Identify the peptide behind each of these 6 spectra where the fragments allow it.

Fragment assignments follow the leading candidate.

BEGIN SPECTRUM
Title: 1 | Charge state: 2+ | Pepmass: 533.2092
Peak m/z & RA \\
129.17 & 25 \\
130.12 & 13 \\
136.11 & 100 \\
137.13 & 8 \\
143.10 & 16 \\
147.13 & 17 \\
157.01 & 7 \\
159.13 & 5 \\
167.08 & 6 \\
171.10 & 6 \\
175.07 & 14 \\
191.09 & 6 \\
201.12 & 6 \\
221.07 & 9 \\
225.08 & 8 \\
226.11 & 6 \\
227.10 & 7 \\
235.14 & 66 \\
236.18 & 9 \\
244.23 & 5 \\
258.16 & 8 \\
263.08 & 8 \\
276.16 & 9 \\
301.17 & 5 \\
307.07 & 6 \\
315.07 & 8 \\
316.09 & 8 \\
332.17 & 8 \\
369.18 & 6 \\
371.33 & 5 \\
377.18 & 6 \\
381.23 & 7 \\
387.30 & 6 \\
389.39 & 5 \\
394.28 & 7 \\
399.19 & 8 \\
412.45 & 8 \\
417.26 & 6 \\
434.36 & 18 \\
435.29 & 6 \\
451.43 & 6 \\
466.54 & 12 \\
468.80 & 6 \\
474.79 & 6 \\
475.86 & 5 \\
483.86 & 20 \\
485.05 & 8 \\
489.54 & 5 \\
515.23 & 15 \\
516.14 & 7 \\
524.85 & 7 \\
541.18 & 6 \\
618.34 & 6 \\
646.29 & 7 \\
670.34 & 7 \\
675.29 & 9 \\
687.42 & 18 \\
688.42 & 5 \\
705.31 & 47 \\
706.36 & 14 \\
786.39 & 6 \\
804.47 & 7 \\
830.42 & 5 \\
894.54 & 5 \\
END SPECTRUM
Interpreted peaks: 147.13 = y1 | 276.16 = y2 | 377.18 = y3 | 434.36 = y4 | 263.08 = b2 | 129.17 = y1-H2O | 258.16 = y2-H2O | 417.26 = y4-NH3 | 618.34 = y6-H2O | 705.31 = y7-H3PO4 | 804.47 = y8-H3PO4 | 332.17 = b3-H3PO4 | 235.14 = a2 | 435.29 = y4 isotope | 706.36 = y7-H3PO4 isotope
Peptide call: YVS(ph)SDGTEK, low; alternatively YVSS(ph)DGTEK, low
Protein match: Ankyrin-2 (Ank2, Q8C8R3) | Taxon: Mus musculus

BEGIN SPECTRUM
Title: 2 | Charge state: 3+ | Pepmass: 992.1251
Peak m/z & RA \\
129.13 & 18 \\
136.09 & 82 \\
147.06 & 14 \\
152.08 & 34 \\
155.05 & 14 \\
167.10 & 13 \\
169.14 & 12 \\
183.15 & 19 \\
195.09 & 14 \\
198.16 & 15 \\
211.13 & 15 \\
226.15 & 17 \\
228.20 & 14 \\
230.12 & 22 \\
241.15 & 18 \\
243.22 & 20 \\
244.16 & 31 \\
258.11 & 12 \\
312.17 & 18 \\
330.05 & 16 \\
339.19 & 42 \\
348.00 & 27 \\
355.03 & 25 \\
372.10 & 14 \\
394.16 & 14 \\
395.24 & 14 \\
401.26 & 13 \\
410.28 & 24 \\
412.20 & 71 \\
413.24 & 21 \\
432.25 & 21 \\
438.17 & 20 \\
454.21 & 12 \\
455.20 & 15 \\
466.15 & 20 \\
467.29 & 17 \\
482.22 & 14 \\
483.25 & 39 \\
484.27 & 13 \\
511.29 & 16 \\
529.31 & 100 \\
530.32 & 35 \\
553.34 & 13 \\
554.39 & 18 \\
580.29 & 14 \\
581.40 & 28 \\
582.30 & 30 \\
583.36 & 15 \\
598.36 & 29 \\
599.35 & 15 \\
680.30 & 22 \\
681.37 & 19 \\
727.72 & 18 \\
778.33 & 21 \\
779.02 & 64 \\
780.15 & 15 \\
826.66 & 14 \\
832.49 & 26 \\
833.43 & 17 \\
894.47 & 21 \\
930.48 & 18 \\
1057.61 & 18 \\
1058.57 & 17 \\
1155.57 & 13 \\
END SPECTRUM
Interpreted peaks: none made
Peptide call: unidentified

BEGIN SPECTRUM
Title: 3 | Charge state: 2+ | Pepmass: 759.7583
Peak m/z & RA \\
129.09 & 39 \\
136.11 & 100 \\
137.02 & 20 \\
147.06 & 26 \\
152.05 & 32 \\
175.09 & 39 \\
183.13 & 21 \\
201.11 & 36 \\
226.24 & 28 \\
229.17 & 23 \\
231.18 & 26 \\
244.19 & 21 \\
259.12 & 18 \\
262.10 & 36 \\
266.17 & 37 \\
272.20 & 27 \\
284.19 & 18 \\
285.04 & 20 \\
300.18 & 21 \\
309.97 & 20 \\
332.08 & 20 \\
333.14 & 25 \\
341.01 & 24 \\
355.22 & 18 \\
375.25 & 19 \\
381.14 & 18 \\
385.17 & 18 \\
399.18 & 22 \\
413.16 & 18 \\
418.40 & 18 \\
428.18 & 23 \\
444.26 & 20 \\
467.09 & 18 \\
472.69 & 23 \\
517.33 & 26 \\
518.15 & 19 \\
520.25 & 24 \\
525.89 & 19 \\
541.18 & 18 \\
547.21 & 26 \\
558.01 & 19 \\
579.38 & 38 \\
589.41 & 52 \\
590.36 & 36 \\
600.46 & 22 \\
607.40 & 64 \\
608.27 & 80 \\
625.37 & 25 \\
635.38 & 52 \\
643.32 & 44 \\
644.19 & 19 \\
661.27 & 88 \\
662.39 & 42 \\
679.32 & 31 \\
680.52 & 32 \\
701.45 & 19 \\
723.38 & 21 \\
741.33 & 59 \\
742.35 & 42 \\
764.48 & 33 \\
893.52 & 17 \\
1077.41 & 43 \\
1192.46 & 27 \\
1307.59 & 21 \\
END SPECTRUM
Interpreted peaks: 175.09 = y1 | 262.10 = y2 | 520.25 = y4 | 635.38 = y5 | 764.48 = y6 | 893.52 = y7 | 229.17 = b2 | 244.19 = y2-H2O | 1077.41 = y9-H3PO4 | 1192.46 = y10-H3PO4 | 1307.59 = y11-H3PO4 | 608.27 = b5-H2O | 201.11 = a2
Peptide call: LDDDS(ph)EEDEESR, high
Mods: phosphorylation on S5 | Molecular formula: C54H84N15O34P | Share of listed intensity explained: 23% | Protein match: Splicing factor, suppressor of white-apricot homolog (Sfswap, Q3USH5) | Taxon: Mus musculus | Residues the ladder does not order: L1-D2, D3-S5

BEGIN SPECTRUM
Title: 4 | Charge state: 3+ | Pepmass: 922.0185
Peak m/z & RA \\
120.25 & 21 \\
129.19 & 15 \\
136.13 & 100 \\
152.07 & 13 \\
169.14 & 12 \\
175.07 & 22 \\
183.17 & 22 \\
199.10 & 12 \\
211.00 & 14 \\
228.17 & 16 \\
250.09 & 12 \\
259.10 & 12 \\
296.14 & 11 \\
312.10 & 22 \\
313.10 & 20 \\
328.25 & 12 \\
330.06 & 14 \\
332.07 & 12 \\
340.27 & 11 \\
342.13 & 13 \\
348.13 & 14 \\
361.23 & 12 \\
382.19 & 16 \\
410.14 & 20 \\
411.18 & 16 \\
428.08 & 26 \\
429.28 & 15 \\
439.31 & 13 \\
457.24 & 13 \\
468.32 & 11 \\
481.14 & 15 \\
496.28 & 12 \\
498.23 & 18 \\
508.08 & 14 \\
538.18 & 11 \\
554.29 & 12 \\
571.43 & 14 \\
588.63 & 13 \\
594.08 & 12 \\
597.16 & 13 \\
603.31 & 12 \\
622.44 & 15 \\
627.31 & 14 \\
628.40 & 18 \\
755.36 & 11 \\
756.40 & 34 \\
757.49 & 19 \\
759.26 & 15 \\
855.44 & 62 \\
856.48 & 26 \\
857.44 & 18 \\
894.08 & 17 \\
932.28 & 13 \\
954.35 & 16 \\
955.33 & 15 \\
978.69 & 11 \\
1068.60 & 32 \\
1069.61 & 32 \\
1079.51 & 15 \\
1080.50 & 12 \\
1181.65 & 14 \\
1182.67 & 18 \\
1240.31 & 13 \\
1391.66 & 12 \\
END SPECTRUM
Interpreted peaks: 175.07 = y1 | 361.23 = y2 | 498.23 = y3 | 627.31 = y4 | 756.40 = y5 | 855.44 = y6 | 954.35 = y7 | 1068.60 = y8 | 1181.65 = y9 | 1391.66 = y11 | 296.14 = b2 | 594.08 = b5-H3PO4 | 757.49 = y5 isotope
Peptide call: S(ph)QDS(ph)NS(ph)GPDDEPLLNVVEEHWR isolated at M+1, high
Mods: phosphorylation on S1, phosphorylation on S4 and phosphorylation on S6 | Molecular formula: C106H162N31O50P3 | Share of listed intensity explained: 24% | Protein match: Reticulon-2 (Rtn2, O70622) | Taxon: Mus musculus | Residues the ladder does not order: S1-Q2, D3-E11, P12-L13

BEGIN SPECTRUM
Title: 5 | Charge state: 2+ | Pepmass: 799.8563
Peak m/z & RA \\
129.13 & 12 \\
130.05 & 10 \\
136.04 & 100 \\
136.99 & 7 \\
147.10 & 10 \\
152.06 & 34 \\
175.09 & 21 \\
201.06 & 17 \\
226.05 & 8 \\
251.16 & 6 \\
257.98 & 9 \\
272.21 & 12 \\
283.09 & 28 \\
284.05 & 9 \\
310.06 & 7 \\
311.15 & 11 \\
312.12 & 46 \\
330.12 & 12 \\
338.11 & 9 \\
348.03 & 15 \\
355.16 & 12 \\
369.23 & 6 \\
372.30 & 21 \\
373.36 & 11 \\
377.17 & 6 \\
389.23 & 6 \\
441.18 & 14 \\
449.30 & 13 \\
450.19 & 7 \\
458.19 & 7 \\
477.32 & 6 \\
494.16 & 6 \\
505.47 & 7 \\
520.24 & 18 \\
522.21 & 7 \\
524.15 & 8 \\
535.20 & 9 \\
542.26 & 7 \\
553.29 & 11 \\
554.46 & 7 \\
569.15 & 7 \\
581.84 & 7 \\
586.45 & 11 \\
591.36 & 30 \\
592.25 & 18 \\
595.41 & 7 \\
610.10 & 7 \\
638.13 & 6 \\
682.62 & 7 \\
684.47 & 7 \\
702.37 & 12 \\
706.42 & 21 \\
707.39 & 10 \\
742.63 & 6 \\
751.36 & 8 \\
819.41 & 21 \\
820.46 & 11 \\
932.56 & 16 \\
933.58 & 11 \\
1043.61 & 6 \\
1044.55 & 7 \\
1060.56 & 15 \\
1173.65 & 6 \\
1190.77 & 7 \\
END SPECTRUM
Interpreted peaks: 175.09 = y1 | 449.30 = y3 | 520.24 = y4 | 591.36 = y5 | 706.42 = y6 | 819.41 = y7 | 932.56 = y8 | 1060.56 = y9 | 1043.61 = y9-NH3 | 586.45 = y10-H2O(2+) | 441.18 = b4-H3PO4 | 522.21 = b4-NH3 | 569.15 = b5-H3PO4 | 312.12 = y2 or b3-H3PO4 | 751.36 = precursor-H3PO4(2+) | 707.39 = y6 isotope | 820.46 = y7 isotope | 933.58 = y8 isotope
Peptide call: NS(ph)QEQLLDAAHHR, high
Mods: phosphorylation on S2 | Molecular formula: C62H100N23O25P | Share of listed intensity explained: 34% | Protein match: Bridge-like lipid transfer protein family member 1 (Bltp1, A2AAE1) | Taxon: Mus musculus | Residues the ladder does not order: N1-E4

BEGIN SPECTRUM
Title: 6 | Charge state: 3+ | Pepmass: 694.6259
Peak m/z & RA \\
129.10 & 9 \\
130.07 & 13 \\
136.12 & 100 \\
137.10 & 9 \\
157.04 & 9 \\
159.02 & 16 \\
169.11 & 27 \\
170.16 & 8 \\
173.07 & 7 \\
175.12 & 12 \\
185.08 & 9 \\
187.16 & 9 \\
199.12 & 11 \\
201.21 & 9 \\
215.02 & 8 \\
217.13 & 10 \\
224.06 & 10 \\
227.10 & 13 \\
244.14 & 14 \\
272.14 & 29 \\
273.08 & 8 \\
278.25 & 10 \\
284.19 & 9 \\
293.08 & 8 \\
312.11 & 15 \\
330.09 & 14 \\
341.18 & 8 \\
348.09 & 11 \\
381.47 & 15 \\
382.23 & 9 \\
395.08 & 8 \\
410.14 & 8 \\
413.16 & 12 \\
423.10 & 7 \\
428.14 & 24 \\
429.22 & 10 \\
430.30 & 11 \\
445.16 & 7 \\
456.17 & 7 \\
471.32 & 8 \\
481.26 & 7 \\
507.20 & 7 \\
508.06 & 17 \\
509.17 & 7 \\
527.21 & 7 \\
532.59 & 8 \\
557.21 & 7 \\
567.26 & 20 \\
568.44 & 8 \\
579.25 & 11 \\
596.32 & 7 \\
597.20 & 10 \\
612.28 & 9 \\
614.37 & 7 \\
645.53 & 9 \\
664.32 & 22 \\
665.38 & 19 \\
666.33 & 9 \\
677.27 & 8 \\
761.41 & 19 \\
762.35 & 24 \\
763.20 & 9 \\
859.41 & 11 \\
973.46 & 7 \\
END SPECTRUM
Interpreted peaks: 175.12 = y1 | 272.14 = y2 | 136.12 = y2(2+) | 762.35 = y6 | 859.41 = y7 | 430.30 = y7(2+) | 428.14 = b5 | 557.21 = b6 | 567.26 = y5-H3PO4 | 664.32 = y6-H3PO4 | 761.41 = y7-H3PO4 | 410.14 = b5-H2O | 612.28 = b11(2+) or b12-H3PO4(2+) | 159.02 = imm W | 568.44 = y5-H3PO4 isotope | 763.20 = y6 isotope
Peptide call: GSPVSEIGWET(ph)PPPES(ph)PR, fairly high; alternatively GS(ph)PVSEIGWETPPPES(ph)PR, very low
Mods: phosphorylation on T11 and phosphorylation on S16 | Molecular formula: C85H130N22O35P2 | Share of listed intensity explained: 41% | Protein match: Beta-1-syntrophin (Sntb1, Q99L88) | Taxon: Mus musculus | Residues the ladder does not order: G1-S5, I7-T11, P13-S16

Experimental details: Sample: Mus musculus. The measurements were made on Orbitrap Fusion Lumos. Fragment tolerance: 0.5 m/z.